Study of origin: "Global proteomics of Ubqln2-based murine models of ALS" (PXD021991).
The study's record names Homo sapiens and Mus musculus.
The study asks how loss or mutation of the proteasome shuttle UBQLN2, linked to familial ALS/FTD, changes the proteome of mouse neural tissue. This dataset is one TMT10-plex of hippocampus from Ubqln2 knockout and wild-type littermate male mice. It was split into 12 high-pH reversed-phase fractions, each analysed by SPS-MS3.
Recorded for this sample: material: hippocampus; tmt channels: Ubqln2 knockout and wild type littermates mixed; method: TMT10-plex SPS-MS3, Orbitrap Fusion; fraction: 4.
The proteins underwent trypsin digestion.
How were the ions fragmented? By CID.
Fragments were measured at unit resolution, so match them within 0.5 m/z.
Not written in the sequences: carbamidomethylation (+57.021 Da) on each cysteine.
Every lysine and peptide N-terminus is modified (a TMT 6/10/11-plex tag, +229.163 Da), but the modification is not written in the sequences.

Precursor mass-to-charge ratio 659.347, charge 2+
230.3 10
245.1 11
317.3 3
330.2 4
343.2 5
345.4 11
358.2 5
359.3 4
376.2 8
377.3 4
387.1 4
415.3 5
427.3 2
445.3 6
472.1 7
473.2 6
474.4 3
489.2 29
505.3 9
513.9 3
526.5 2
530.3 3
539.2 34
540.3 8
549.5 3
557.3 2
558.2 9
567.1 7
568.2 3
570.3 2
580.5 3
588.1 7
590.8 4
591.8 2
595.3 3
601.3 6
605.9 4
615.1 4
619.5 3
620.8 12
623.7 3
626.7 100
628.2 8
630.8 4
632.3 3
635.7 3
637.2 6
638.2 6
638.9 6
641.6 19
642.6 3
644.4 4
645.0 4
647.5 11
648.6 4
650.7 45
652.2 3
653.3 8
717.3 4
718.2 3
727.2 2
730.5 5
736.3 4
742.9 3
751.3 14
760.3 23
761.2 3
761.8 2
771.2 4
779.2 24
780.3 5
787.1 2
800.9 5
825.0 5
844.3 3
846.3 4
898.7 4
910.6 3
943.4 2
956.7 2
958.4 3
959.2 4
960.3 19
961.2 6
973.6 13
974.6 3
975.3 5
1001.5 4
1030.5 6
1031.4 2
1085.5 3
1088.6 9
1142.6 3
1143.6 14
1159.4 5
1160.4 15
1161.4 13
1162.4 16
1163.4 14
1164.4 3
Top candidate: LEEENEGLR
Reliability: probable
Other possibilities: nothing close
PTMs: only the fixed ones
Formula: C52[13C]4H93N14[15N]O21
Monoisotopic mass: 1316.6775 Da
Bonds covered: 4 of 8
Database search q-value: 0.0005
Protein match: Microtubule cross-linking factor 2 (Mtcl2, E1U8D0)
Residues: 325-333
Species: Mus musculus
Observed mass: 1316.679 Da
Residues the ladder does not order: L1-E3, N5-E6, G7-L8
Fragment matches:
345.4 y3
601.3 b3
650.7 precursor-H2O^2
730.5 b4
973.6 b6
974.6 b6 M+1
1143.6 b8